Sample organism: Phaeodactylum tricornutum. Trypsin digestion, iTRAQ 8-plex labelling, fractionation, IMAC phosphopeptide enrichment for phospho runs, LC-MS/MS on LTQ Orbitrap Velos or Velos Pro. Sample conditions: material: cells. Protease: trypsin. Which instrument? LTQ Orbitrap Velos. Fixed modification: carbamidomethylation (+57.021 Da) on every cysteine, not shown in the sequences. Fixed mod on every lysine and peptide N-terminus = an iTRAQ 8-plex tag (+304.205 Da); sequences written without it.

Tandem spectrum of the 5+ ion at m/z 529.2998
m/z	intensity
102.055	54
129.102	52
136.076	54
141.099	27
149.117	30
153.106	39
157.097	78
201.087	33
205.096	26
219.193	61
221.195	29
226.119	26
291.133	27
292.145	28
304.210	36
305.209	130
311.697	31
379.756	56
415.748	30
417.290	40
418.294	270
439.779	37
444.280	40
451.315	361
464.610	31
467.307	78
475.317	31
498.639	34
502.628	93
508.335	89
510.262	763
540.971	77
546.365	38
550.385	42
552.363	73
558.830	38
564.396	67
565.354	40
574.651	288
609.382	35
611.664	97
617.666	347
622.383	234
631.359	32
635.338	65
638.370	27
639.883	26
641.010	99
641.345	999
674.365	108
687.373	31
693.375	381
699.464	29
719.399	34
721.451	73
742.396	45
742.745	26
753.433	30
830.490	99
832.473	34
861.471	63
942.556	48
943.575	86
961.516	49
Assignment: IFGVAETDNLIATDRDRK
Posterior probability: 0.99
Elemental formula: C101[13C]14H192N32[15N]2O36
Calculated mass: 2641.4649 Da
Error: -0.9 ppm
Matched intensity: 62%
Cleavages seen: 13 of 17
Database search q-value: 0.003
Organism: Phaeodactylum tricornutum
Observed mass: 2641.463 Da
Residues whose order the peaks leave open: I11-D14, R15-D16
What each peak is:
102.055	54	immonium E
129.102	52	internal GV-CO
136.076	54	unassigned
141.099	27	unassigned
149.117	30	unassigned
153.106	39	unassigned
157.097	78	internal GV
201.087	33	internal AE
205.096	26	internal FG
219.193	61	unassigned
221.195	29	unassigned
226.119	26	unassigned
291.133	27	unassigned
292.145	28	unassigned
304.210	36	y2^2
305.209	130	whole tag
311.697	31	unassigned
379.756	56	unassigned
415.748	30	unassigned
417.290	40	unassigned
418.294	270	b1
439.779	37	y4^2
444.280	40	unassigned
451.315	361	y1
464.610	31	y9^3
467.307	78	unassigned
475.317	31	unassigned
498.639	34	unassigned
502.628	93	y10^3
508.335	89	unassigned
510.262	763	unassigned
540.971	77	y11^3
546.365	38	unassigned
550.385	42	unassigned
552.363	73	unassigned
558.830	38	unassigned
564.396	67	unassigned
565.354	40	b2
574.651	288	y12^3
609.382	35	unassigned
611.664	97	unassigned
617.666	347	y13^3
622.383	234	b3
631.359	32	y8-NH3^2
635.338	65	unassigned
638.370	27	unassigned
639.883	26	y8^2
641.010	99	unassigned
641.345	999	y14^3
674.365	108	y15^3
687.373	31	unassigned
693.375	381	y16^3
699.464	29	unassigned
719.399	34	unassigned
721.451	73	b4
742.396	45	y17^3
742.745	26	unassigned
753.433	30	y10^2
830.490	99	unassigned
832.473	34	unassigned
861.471	63	y12^2
942.556	48	unassigned
943.575	86	unassigned
961.516	49	y14^2